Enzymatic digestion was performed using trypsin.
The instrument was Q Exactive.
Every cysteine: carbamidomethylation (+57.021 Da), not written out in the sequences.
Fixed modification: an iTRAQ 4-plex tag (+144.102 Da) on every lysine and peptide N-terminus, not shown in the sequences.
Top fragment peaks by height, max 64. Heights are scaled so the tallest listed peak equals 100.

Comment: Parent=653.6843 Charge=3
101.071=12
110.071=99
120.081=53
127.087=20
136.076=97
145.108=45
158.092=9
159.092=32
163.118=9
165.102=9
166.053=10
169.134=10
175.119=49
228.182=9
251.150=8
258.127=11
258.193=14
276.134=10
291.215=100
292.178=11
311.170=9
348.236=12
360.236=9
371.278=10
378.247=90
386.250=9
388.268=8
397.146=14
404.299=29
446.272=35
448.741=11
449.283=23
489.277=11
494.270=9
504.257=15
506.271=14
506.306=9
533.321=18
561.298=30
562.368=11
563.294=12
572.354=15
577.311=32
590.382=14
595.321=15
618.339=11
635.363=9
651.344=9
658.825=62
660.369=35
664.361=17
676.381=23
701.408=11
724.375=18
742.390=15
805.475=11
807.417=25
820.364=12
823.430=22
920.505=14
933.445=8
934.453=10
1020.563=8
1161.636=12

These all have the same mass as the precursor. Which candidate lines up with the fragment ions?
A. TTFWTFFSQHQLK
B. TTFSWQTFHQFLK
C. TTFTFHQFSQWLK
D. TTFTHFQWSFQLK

Answer: C (TTFTFHQFSQWLK). Tally of matched b and y ions: 3 for A, 3 for B, 8 for C and 5 for D.

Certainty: very strong, 99%
What each peak is: y1 at 291.22, y2 at 404.30, y3 at 590.38, y5 at 805.48, b3 at 494.27, b4 at 595.32, b5 at 742.39, b7++ at 504.26, y4-NH3 at 701.41, b4-H2O at 577.31, b5-H2O at 724.38, imm(Q) at 101.07, imm(H) at 110.07, imm(F) at 120.08, imm(W) at 159.09, intact tag at 145.11